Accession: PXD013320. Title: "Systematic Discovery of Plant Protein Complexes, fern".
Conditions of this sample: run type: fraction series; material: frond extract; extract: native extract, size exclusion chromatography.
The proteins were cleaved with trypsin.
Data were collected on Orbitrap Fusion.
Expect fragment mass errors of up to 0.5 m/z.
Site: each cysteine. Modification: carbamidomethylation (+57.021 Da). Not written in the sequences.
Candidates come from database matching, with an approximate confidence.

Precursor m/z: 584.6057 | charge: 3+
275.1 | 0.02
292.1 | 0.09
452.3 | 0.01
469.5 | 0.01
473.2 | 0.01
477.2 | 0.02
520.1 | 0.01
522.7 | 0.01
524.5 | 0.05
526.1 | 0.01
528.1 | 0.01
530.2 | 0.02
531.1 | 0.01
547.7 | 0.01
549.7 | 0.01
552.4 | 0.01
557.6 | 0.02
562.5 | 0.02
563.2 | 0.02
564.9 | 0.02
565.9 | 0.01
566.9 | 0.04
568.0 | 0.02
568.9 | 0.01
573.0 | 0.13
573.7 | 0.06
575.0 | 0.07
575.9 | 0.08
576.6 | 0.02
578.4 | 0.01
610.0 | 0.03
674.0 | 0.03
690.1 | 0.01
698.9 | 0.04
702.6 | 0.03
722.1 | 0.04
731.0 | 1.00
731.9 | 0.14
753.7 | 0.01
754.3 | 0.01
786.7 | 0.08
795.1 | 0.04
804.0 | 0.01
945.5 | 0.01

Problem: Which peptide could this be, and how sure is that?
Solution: YQGGGASADSM[+15.9949]QSLHVK
Posterior probability: 99%

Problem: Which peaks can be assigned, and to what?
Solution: 610.0 -> y(11) 2+; 674.0 -> y(13) 2+; 702.6 -> y(14) 2+; 731.0 -> y(15) 2+; 292.1 -> b(2); 275.1 -> b(2)-NH3

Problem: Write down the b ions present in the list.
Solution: b2.

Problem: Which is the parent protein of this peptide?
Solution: Fructose-bisphosphate aldolase (KP509_28G014000, A0A8T2R9S8), residues 337 to 353.

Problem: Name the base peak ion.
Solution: That's y(15) 2+ at m/z 731.0, in other words the last 15 residues (GGGASADSMQSLHVK), charge 2+.

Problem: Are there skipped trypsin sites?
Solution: No site was missed.